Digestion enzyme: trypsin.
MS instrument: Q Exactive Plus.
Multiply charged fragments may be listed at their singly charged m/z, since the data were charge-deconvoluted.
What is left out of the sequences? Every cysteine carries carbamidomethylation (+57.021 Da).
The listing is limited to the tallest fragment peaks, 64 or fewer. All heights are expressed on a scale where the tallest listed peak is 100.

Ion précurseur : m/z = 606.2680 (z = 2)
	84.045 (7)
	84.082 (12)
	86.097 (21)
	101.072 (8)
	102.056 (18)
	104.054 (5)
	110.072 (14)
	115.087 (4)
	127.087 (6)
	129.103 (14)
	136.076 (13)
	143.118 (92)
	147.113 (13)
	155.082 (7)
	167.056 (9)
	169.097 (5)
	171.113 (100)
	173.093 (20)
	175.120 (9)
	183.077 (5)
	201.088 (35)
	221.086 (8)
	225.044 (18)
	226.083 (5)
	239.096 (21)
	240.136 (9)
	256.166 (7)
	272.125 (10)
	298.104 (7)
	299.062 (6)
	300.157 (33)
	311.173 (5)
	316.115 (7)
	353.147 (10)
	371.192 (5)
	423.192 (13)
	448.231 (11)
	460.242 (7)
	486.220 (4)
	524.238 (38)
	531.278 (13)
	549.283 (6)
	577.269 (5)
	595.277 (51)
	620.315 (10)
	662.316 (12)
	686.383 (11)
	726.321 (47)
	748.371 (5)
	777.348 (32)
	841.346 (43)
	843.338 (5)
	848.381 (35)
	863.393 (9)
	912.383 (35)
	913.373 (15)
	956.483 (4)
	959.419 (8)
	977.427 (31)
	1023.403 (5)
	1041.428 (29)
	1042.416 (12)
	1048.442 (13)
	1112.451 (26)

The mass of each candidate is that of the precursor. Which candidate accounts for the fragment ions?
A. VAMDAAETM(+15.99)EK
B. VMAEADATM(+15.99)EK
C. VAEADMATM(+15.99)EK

C fits best. Counting the matched b and y ions gives 6 for A, 5 for B and 12 for C.

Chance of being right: 0.99
Identified fragments:
147.113	y1
423.192	y3
524.238	y4
595.277	y5
726.321	y6
841.346	y7
912.383	y8
1041.428	y9
171.113	b2
300.157	b3
371.192	b4
486.220	b5
129.103	y1-H2O
460.242	y4-CH4SO
531.278	y5-CH4SO
577.269	y5-H2O
662.316	y6-CH4SO
777.348	y7-CH4SO
848.381	y8-CH4SO
977.427	y9-CH4SO
143.118	a2
155.082	int(AT-H2O)
173.093	int(AT)
183.077	int(AE-H2O)
201.088	int(AE)
272.125	int(AEA)
298.104	int(EAD-H2O)
316.115	int(EAD)
84.045	E-H2O immonium
84.082	K-NH3 immonium
102.056	E immonium
104.054	M immonium